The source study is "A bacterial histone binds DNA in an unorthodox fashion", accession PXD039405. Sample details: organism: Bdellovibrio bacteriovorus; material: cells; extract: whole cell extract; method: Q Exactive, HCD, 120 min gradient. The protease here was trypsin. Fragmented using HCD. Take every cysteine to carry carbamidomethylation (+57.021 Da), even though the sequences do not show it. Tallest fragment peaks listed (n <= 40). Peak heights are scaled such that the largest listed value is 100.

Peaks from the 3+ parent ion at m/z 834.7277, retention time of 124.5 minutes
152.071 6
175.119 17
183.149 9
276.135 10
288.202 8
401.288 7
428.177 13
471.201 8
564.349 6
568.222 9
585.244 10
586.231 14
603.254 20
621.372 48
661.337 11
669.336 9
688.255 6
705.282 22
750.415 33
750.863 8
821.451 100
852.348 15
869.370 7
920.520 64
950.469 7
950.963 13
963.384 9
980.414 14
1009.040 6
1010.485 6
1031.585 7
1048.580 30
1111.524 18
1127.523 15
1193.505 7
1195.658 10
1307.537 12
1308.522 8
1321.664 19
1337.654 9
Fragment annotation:
ion	m/z
y1	175.119
y2	288.202
y3	401.288
y4	564.349
y5	621.372
y6	750.415
y7	821.451
y8	920.520
y9	1048.580
y10	1195.658
y17(2+)	950.469
b7	603.254
b14	1307.537
b6-18	471.201
b7-18	585.244
b7-17	586.231
internal FQ	276.135
internal PGTGD	428.177
y17(2+) 13C	950.963
Sequence: MGGGSVNPGTGDYNFQVAEGYIIR (firm)
Formula: C109H164N30O36S
Mass error: -1.3 ppm
Backbone bonds with an ion: 11 of 23
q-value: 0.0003
Protein: Zn-dependent protease (B9G79_13770, A0A1Z3NAS2)
Precursor neutral mass: 2501.161 Da
Order taken from the database: M1-N7, P8-N14